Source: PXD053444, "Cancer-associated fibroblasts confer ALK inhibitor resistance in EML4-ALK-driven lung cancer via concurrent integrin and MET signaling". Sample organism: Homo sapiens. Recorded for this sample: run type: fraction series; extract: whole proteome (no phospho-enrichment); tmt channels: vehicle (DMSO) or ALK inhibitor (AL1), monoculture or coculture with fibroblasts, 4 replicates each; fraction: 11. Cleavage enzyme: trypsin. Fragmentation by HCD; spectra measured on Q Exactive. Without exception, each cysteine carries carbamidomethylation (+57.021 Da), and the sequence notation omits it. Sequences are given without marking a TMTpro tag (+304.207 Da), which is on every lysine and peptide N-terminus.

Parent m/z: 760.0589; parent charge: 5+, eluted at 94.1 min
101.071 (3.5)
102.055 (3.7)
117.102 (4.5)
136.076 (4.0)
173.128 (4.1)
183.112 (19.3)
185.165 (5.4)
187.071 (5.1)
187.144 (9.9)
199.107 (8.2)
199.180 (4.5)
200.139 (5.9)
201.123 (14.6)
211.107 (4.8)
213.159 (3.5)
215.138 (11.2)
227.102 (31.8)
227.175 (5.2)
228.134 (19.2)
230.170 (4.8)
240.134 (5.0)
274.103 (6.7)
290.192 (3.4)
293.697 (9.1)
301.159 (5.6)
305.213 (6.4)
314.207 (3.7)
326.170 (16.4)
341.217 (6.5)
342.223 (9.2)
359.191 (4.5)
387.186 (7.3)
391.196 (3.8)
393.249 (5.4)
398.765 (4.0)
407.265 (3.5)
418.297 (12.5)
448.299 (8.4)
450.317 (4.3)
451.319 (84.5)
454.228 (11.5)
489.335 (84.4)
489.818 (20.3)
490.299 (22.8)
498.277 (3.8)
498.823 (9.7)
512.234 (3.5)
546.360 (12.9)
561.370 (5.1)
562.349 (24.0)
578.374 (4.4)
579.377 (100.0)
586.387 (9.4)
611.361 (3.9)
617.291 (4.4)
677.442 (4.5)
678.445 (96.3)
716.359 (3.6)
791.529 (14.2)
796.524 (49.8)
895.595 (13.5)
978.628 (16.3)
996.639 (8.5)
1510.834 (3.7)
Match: LAPPLVTLLSGEPEVQYVALRNINLIVQK (prob. 90%)
Formula: C163[13C]14H297N39[15N]4O47 | Theoretical neutral mass: 3795.2523 Da | Precursor error: +1.5 ppm | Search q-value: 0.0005 | Species: Homo sapiens
Marked peaks:
ion	m/z
y1 +K	451.32
y2 +Q	579.38
y2^2	290.19
y3 +V	678.45
y4 +I	791.53
b1 +L	418.30
b2 +A	489.34
b3 +P	586.39
b5 +PL	796.52
b6 +V	895.60
b7 +T	996.64
y2-18	561.37
y2-17	562.35
b7-18	978.63
int VT-28	173.13
int VT-18	183.11
int LV-28	185.17
int GE	187.07
int TL-28	187.14
int EP-28	199.11
int LL-28	199.18
int VQ-28	200.14
int VT	201.12
int LV	213.16
int TL	215.14
int EP	227.10
int LL	227.18
int VQ	228.13
int SGE	274.10
int LVT	314.21
int PEV	326.17
int INL	341.22
int LSGE	387.19
int VQY	391.20
int PPLV	407.27
int PEVQ	454.23
int RNIN	498.28
int PEVQY	617.29
int PEVQYV	716.36
Q immonium	101.07
E immonium	102.06
Y immonium	136.08
tag ion	305.21